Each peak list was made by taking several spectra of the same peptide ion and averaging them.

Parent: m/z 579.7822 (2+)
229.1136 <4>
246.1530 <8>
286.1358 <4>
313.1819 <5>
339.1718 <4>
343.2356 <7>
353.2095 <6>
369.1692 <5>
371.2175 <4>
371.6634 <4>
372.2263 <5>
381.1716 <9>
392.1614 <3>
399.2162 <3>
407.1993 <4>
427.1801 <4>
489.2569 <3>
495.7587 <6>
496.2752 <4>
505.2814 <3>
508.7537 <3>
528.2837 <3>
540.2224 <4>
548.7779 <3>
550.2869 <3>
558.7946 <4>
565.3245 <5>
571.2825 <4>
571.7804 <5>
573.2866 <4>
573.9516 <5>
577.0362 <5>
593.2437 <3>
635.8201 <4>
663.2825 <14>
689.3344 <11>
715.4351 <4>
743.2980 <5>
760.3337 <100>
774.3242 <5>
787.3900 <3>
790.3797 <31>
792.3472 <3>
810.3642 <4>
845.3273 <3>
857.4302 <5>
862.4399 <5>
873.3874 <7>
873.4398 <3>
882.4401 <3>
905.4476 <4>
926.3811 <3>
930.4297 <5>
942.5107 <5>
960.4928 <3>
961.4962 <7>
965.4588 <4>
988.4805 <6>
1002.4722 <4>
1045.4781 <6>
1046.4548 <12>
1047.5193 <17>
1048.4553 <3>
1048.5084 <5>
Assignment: IN[Deamidated]GIPAC[Carbamidomethyl]ADAR
Estimated probability: 0.99
Modified residues: deamidation on N2 and carbamidomethylation on C7
Formula: C47H79N15O17S
Calculated mass: 1157.5499 Da
Backbone bonds with an ion: 6 of 10
Residues the ladder does not order: A6-D9, A10-R11
Identified fragments:
- y2, 246.15
- y6, 663.28
- y7, 760.33
- y8, 873.44
- y9, 930.43
- y10, 1045.48
- b2, 229.11
- b3, 286.14
- b4, 399.22
- b5, 496.28
- y7-NH3, 743.30
- y7-H2O 2+, 371.66
- b6-NH3, 550.29
- prec-NH3 2+, 571.28
- prec-NH3 2+ 13C, 571.78

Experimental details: The sample was obtained from Zea mays. Fragment ions were generated by CID.